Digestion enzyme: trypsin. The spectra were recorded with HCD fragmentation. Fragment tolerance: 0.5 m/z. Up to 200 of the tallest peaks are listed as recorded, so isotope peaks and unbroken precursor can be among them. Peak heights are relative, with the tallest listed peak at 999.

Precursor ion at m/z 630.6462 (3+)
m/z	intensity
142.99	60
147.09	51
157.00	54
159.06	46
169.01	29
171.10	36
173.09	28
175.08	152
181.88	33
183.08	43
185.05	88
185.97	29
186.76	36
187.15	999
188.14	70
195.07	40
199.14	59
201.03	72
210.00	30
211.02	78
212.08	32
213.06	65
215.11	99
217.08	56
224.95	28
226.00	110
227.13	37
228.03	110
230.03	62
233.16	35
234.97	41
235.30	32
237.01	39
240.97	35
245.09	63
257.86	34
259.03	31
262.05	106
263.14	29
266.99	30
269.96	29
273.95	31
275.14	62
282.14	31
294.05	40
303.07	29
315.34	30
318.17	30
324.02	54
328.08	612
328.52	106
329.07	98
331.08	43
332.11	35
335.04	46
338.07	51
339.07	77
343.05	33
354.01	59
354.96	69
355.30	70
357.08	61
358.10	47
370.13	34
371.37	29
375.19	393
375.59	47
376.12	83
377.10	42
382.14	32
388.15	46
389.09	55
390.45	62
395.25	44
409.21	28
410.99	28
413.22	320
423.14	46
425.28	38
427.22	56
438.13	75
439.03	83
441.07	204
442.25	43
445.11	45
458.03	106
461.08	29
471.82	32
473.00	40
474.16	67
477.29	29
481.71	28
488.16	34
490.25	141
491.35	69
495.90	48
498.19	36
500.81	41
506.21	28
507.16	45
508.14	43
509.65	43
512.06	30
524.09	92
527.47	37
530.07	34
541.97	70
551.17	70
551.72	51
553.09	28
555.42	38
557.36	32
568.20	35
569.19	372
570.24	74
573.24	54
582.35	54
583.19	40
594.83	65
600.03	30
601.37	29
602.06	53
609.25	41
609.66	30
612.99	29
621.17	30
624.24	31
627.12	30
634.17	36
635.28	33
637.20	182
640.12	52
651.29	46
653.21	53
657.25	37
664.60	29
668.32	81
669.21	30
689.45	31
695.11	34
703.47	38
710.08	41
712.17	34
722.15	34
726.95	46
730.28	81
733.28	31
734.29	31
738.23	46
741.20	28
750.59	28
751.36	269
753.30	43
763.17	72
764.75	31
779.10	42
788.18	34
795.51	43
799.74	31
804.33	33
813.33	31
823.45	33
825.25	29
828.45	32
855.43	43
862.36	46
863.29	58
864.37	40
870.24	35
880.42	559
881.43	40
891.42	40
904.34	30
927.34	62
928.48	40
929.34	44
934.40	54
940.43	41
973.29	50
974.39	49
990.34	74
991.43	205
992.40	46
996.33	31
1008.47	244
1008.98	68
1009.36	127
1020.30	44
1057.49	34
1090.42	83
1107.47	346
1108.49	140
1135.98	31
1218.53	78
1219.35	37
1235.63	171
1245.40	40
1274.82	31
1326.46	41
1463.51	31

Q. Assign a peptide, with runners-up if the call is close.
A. TLPDDIQVQENFDLSR (high)

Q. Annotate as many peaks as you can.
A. 175.08 -> y1, 187.15 -> a2, 215.11 -> b2, 262.05 -> y2, 328.08 -> b6++, 375.19 -> y3, 427.22 -> b4, 490.25 -> y4, 637.20 -> y5, 751.36 -> y6, 880.42 -> y7, 881.43 -> y7 13C, 991.43 -> y8-NH3, 992.40 -> y8-NH3 13C, 1008.47 -> y8, 1090.42 -> y9-NH3, 1107.47 -> y9, 1108.49 -> y9 13C, 1235.63 -> y10

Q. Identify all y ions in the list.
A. y1, y2, y3, y4, y5, y6, y7, y8, y9 and y10.

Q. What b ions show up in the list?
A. b2, b4 and b6.

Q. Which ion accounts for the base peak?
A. m/z 187.15, ion a2, the first 2 residues (TL), charge 1+, minus CO.

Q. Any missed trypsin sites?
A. Missed cleavages: none.